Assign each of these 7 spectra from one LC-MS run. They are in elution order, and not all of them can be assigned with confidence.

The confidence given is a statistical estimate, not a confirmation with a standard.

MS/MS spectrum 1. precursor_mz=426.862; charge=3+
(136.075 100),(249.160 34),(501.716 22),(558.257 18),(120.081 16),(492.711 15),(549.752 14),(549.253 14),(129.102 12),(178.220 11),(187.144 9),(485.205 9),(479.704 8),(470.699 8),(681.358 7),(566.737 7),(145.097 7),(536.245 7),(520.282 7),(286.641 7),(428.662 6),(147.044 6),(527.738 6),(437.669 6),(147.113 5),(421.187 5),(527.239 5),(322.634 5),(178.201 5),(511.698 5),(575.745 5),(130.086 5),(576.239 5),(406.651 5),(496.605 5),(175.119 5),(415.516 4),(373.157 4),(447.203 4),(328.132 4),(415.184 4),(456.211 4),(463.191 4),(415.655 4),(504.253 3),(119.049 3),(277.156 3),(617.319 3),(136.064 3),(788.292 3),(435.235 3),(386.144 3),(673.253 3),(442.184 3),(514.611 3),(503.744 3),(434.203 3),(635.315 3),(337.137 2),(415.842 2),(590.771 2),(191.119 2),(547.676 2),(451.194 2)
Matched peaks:
* 147.113 = y1
* 435.235 = y3
* 337.137 = y5²⁺
* 788.292 = y6
* 451.194 = y7²⁺
* 501.716 = y8²⁺
* 558.257 = y9²⁺
* 277.156 = b2
* 566.737 = b9²⁺
* 129.102 = y1-H2O
* 130.086 = y1-NH3
* 328.132 = y5-H2O²⁺
* 442.184 = y7-H2O²⁺
* 492.711 = y8-H2O²⁺
* 549.253 = y9-H2O²⁺
* 249.160 = a2
* 421.187 = precursor-NH3³⁺
* 136.075 = Y immonium
* 549.752 = y9-H2O²⁺+i
Proposed sequence: YITLDEAC[+57.0215]KK with a calcium ion in place of two protons (+37.947 Da) (unlocalised), probability 90%

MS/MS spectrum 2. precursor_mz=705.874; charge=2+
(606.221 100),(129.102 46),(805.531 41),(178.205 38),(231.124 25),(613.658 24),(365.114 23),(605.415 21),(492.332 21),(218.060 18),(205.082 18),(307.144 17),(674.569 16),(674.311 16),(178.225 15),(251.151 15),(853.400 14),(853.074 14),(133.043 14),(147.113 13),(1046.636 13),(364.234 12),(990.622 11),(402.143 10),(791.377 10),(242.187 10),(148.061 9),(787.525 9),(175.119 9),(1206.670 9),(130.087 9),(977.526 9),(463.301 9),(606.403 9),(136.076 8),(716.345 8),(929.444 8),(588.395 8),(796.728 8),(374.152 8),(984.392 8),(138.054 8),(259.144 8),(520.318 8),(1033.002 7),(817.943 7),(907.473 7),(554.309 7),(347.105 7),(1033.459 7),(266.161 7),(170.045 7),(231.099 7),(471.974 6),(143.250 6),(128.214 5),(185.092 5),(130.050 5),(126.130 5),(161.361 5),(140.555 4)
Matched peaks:
* 148.061 = y1
* 205.082 = y2
* 365.114 = y3
* 606.221 = y6
* 242.187 = b2
* 492.332 = b4
* 605.415 = b5
* 805.531 = b7
* 1046.636 = b10
* 1206.670 = b11
* 130.050 = y1-H2O
* 347.105 = y3-H2O
* 787.525 = b7-H2O
* 364.234 = internal HLI
* 402.143 = internal PSGC[+57.0215]
* 463.301 = internal HLIV
* 133.043 = C(cam) immonium
Proposed sequence: LKHLIVTPSGC[+57.0215]GE, probability 99%

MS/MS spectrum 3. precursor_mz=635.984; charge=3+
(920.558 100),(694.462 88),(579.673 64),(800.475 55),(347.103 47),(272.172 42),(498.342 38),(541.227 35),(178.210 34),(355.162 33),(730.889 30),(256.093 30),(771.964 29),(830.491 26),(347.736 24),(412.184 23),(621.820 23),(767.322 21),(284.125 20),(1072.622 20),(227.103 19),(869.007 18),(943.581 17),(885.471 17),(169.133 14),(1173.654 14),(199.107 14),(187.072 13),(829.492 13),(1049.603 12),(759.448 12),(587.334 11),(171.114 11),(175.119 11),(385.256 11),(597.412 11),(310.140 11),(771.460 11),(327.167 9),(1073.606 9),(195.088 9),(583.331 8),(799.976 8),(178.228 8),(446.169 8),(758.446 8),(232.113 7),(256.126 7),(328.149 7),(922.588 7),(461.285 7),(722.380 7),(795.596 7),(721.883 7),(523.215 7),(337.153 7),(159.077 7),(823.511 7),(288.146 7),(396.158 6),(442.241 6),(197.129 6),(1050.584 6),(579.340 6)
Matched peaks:
* 175.119 = y1
* 272.172 = y2
* 385.256 = y3
* 498.342 = y4
* 597.412 = y5
* 694.462 = y6
* 347.736 = y6²⁺
* 823.511 = y7
* 920.558 = y8
* 1049.603 = y9
* 730.889 = y13²⁺
* 187.072 = b2
* 347.103 = b3
* 446.169 = b4
* 721.883 = y13-H2O²⁺
* 722.380 = y13-NH3²⁺
* 159.077 = a2
* 284.125 = internal PGE
* 337.153 = internal QEP-H2O
* 355.162 = internal QEP
* 412.184 = internal PGEQ
* 541.227 = internal PGEQE
Proposed sequence: GEC[+57.0215]VPGEQEPEPVLIPR, probability 75%

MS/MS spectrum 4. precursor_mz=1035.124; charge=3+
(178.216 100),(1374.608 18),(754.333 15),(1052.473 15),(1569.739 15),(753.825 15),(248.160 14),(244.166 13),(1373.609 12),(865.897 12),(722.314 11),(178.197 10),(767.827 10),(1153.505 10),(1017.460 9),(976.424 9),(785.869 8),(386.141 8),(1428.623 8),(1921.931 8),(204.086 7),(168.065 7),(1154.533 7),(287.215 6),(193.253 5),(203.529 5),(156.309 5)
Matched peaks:
* 248.160 = y2
* 1052.473 = y9
* 1153.505 = y10
* 1373.609 = y12
* 1569.739 = y14
* 386.141 = b3
* 1374.608 = b11
* 767.827 = b12²⁺
* 865.897 = b14²⁺
* 1428.623 = b24²⁺
* 1017.460 = b17-H2O²⁺
Proposed sequence: C[+39.9949]LEVEGHRLC[+57.0215]HC[+57.0215]PVGYTGPFC[+57.0215]DLDTK, probability 40%

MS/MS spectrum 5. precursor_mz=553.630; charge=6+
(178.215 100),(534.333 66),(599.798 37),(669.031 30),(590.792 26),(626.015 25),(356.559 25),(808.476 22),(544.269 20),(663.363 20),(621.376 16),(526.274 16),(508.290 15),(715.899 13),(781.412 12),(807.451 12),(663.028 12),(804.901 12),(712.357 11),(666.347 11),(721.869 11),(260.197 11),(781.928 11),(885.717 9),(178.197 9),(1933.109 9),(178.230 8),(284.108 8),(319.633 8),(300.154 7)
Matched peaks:
* 260.197 = y2
* 534.333 = y10²⁺
* 356.559 = y10³⁺
* 715.899 = y13²⁺
* 781.412 = y14²⁺
* 626.015 = y17³⁺
* 669.031 = y18³⁺
* 599.798 = b10²⁺
* 526.274 = b9-H2O²⁺
* 590.792 = b10-H2O²⁺
* 712.357 = b12-NH3²⁺
* 804.901 = b14-H2O²⁺
* 300.154 = internal ADI
Proposed sequence: EVHLEPHVQEIEVSKMFSEPARADIALLK via the M+1 peak, probability 90%

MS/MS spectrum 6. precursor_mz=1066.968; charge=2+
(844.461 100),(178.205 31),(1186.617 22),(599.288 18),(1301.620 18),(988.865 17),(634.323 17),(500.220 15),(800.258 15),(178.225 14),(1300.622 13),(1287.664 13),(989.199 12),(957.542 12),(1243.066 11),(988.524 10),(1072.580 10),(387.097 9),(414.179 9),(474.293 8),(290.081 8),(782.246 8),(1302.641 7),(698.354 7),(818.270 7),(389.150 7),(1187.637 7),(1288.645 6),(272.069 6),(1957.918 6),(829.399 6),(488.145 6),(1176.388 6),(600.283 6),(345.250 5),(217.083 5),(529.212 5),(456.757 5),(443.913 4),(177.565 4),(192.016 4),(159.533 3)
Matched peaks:
* 345.250 = y3
* 474.293 = y4
* 634.323 = y5
* 844.461 = y7
* 957.542 = y8
* 1072.580 = y9
* 1186.617 = y10
* 1287.664 = y11
* 272.069 = b2
* 387.097 = b3
* 488.145 = b4
* 1176.388 = b10
* 217.083 = internal DT
* 290.081 = internal C[+57.0215]E
* 389.150 = internal C[+57.0215]EV
* 500.220 = internal PIC[+57.0215]E
* 599.288 = internal PIC[+57.0215]EV
* 698.354 = internal PIC[+57.0215]EVV
Proposed sequence: [-18.0106]-EC[+57.0215]DTDGWTNDIPIC[+57.0215]EVVK, probability 50%

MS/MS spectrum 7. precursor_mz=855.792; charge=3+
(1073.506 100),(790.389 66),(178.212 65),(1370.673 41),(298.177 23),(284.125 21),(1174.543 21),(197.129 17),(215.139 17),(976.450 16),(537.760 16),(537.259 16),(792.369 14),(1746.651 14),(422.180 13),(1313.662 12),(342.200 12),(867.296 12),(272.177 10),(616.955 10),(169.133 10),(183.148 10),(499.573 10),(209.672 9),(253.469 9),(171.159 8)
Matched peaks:
* 422.180 = y3
* 790.389 = y7
* 976.450 = y9
* 1073.506 = y10
* 537.259 = y10²⁺
* 1174.543 = y11
* 1370.673 = y13
* 342.200 = b3
* 169.133 = internal PV-CO
* 197.129 = internal PV
* 215.139 = internal LT
* 284.125 = internal PGE
* 298.177 = internal PLS
* 537.760 = y10²⁺+i
Proposed sequence: DILLTQTPLSLPVTPGEPASISC[+57.0215]R, probability 90%

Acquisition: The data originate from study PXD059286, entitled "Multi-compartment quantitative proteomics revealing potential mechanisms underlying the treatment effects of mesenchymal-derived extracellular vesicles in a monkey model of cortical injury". Material from Macaca mulatta was analysed. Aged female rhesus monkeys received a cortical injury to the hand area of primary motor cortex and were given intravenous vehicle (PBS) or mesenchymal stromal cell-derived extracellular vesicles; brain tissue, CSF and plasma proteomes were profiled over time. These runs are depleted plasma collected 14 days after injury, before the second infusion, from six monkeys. High Select depletion of abundant plasma proteins, detergent-cocktail extraction, precipitation and on-pellet trypsin digestion (SEPOD); nano-LC on 65 cm CSH C18 column, 180 min gradient, Orbitrap Fusion Lumos DDA, 240k MS1, HCD MS2 in Orbitrap. Experimental condition: material: depleted plasma; health: cortical injury of primary motor cortex; time: 14 days after injury (before second infusion). The peptides come from proteins digested with trypsin. MS/MS on Orbitrap Fusion Lumos, fragmentation by HCD.